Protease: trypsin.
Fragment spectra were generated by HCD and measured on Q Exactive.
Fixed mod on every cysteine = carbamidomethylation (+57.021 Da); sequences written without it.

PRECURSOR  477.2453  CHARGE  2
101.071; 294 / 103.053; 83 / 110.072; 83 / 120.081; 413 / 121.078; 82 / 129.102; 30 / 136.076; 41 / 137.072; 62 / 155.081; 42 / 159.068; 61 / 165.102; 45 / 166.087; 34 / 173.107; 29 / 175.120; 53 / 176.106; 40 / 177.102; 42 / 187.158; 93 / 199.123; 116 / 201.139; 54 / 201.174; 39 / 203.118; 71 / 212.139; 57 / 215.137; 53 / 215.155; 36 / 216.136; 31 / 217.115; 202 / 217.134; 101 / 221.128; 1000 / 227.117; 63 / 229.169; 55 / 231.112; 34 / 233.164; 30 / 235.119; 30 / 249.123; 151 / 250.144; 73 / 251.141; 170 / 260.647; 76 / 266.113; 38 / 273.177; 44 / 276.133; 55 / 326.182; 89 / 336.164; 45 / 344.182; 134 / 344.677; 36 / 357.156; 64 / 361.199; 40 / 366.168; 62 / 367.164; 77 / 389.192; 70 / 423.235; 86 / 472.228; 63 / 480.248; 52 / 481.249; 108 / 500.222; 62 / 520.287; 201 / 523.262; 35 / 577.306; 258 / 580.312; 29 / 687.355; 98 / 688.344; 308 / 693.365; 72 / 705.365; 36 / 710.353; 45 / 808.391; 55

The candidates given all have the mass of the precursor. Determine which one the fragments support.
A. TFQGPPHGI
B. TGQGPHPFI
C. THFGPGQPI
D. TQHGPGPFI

A.

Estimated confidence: confident
Explained peaks:
  326.182 y3
  423.235 y4
  520.287 y5
  260.647 y5²⁺
  577.306 y6
  705.365 y7
  249.123 b2
  688.344 y7-NH3
  344.677 y7-NH3²⁺
  231.112 b2-H2O
  221.128 a2
  155.081 internal-GP
  235.119 internal-PH
  276.133 internal-FQ
  389.192 internal-GPPH
  101.071 Imm-Q
  110.072 Imm-H
  120.081 Imm-F